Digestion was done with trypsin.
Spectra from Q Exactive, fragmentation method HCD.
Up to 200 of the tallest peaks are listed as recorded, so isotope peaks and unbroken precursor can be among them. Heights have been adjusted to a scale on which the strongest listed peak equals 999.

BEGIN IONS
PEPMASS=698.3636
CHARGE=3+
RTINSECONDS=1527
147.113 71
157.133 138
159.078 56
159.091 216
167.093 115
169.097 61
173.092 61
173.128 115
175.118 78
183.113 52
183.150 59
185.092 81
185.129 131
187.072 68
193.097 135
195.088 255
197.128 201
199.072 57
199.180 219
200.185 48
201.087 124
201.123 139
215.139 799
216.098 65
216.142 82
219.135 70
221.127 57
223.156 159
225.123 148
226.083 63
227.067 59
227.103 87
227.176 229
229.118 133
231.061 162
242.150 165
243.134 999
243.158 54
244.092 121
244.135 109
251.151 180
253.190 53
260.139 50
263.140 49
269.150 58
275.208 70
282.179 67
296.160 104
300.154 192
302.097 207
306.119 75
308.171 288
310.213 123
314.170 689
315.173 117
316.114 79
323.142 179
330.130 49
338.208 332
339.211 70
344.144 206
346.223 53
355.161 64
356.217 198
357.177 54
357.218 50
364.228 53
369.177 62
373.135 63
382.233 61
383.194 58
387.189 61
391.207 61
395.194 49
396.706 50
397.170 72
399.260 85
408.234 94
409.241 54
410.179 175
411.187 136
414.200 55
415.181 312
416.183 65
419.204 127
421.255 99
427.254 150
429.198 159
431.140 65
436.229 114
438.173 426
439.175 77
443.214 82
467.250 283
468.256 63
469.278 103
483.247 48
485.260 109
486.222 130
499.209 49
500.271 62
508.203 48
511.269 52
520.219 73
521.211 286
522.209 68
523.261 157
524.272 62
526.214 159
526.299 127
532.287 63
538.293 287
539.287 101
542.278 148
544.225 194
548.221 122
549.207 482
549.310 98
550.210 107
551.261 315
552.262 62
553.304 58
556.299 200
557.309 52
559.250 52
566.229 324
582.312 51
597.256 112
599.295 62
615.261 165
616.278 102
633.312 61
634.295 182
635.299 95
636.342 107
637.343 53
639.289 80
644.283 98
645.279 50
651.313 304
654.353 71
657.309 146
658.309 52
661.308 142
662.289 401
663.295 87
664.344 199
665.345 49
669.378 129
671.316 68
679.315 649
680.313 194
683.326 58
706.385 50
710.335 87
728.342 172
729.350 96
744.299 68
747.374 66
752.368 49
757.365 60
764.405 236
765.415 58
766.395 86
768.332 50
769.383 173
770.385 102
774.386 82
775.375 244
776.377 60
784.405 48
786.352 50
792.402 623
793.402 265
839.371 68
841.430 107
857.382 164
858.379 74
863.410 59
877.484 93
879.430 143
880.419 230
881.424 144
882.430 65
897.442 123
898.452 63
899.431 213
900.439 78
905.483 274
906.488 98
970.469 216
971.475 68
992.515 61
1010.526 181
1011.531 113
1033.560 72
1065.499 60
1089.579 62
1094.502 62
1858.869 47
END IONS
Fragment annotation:
201.123 y2-H2O
215.139 a2
216.142 a2 iso1
219.135 y2
225.123 b2-H2O
243.134 b2
244.135 b2 iso1
296.160 LEA-H2O internal
300.154 ALD internal
302.097 DDA internal
308.171 GHI internal
314.170 LEA internal
315.173 LEA internal iso1
338.208 b3-H2O
339.211 b3-H2O iso1
344.144 LDD internal
356.217 b3
357.177 IQD internal
357.218 b3 iso1
415.181 ALDD internal
416.183 ALDD internal iso1
421.255 GHIL internal
427.254 LLEA internal
429.198 EALD internal
436.229 QGHI internal
438.173 DQGH internal
439.175 DQGH internal iso1
467.250 b4-H2O
468.256 b4-H2O iso1
469.278 y4
485.260 b4
526.299 y5
538.293 b5-H2O
553.304 y10-H2O++
556.299 b5
636.342 y6-H2O
637.343 y6-H2O iso1
654.353 y6
669.378 b6
752.368 y7-NH3
766.395 b7-H2O
769.383 y7
770.385 y7 iso1
784.405 b7
879.430 y8-H2O
880.419 y8-NH3
881.424 y8-NH3 iso1
882.430 y8-NH3 iso2
897.442 y8
898.452 y8 iso1
899.431 b8
900.439 b8 iso1
970.469 b9
971.475 b9 iso1
992.515 y9-H2O
1010.526 y9
1011.531 y9 iso1
Peptide matches:
- ELLEALDDAIIQDQGHILS (0.99)
PTMs: none
Chemical formula: C91H149N23O33
Calculated mass: 2092.0688 Da
Intensity explained: 38%
Order taken from the database: E1-L2, H16-I17, L18-S19